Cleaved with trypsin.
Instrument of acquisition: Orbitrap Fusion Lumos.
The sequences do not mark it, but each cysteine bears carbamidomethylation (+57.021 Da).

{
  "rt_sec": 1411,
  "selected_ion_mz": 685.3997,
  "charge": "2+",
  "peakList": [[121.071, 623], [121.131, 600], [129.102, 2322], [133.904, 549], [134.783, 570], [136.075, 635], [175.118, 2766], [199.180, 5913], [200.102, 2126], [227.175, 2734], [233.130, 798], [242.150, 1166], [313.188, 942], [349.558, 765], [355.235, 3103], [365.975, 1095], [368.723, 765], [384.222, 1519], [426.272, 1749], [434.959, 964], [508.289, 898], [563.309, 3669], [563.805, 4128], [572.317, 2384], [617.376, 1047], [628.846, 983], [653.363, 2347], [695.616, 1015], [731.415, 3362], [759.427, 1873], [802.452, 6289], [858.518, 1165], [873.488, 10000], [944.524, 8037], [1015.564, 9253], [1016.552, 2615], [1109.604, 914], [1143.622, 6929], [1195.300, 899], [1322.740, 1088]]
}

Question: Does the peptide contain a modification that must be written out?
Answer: No, there is none to report.

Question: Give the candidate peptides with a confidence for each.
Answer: LIQAAAANSNLKR
How sure: very strong
Also possible: none

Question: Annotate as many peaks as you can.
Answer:
175.118 y1+
199.180 a2+
200.102 internal-QA
227.175 b2+
242.150 internal-IQ
313.188 internal-IQA
355.235 b3+
384.222 internal-IQAA
426.272 b4+
508.289 y10++
563.309 y11-H2O++
563.805 y11-NH3++
572.317 y11++
617.376 y5+
628.846 y12++
731.415 y6+
802.452 y7+
873.488 y8+
944.524 y9+
1015.564 y10+
1143.622 y11+

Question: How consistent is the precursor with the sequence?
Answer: Against the calculated m/z of 685.3991, the error is +0.8 ppm.

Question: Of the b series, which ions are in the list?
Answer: b2, b3 and b4.

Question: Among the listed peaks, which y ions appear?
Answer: y1, y5, y6, y7, y8, y9, y10, y11 and y12.